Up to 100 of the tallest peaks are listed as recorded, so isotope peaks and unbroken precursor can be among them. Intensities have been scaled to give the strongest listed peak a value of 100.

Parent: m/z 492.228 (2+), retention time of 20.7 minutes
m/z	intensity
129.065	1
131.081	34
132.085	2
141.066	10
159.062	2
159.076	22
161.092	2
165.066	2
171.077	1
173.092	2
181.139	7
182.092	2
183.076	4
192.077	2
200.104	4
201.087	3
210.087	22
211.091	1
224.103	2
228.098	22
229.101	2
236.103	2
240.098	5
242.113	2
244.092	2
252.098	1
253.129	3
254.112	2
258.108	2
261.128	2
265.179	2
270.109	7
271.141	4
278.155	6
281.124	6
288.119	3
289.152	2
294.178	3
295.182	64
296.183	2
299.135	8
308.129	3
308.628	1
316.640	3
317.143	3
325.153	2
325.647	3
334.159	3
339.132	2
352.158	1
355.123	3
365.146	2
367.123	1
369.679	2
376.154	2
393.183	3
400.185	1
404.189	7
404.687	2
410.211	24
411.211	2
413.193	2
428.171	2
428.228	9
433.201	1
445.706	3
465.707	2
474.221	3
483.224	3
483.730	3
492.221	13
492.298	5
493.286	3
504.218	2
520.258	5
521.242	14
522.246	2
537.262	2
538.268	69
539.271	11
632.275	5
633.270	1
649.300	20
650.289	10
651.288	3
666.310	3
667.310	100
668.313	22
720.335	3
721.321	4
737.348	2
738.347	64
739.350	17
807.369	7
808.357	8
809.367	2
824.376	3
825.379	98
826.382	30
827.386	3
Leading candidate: GTSAEQDNR[Label:13C(6)]
Conf.: 0.99
Modified residues: a heavy SILAC label on R9
Formula: C30[13C]6H60N14O18
Bonds covered: 7 of 8
Organism: Homo sapiens
Precursor neutral mass: 982.441 Da
Order not shown by the fragments: G1-T2
Identified fragments: 667.310 is y5; 825.379 is y7; 538.268 is y4; 738.347 is y6; 295.182 is y2; 131.081 is a2; 826.382 is y7 13C; 410.211 is y3; 668.313 is y5 13C; 159.076 is b2; 228.098 is b3-H2O; 649.300 is y5-H2O; 739.350 is y6 13C; 521.242 is y4-NH3; 539.271 is y4 13C; 650.289 is y5-NH3; 141.066 is b2-H2O; 808.357 is y7-NH3; 299.135 is b4-H2O; 807.369 is y7-H2O; 181.139 is y1; 270.109 is internal SAE-H2O; 404.189 is y7-H2O++; 278.155 is y2-NH3; 240.098 is internal EQ-H2O; 520.258 is y4-H2O; 721.321 is y6-NH3; 183.076 is internal AE-H2O; 483.224 is p-H2O++; 288.119 is internal SAE; 393.183 is y3-NH3; 201.087 is internal AE; 827.386 is y7 13C2; 334.159 is y5++; 720.335 is y6-H2O; 325.647 is y5-NH3++; 651.288 is y5-NH3 13C; 483.730 is p-H2O++ 13C; 404.687 is y7-H2O++ 13C; 173.092 is internal AE-CO; 411.211 is y3 13C; 296.183 is y2 13C; 413.193 is y7++; 522.246 is y4-NH3 13C; 258.108 is internal EQ; 325.153 is y5-H2O++; 132.085 is a2 13C; 229.101 is b3-H2O 13C; 369.679 is y6++; 809.367 is y7-NH3 13C; 244.092 is internal QD

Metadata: Digested with trypsin. Instrument used: Orbitrap Fusion. Fragmentation used: HCD.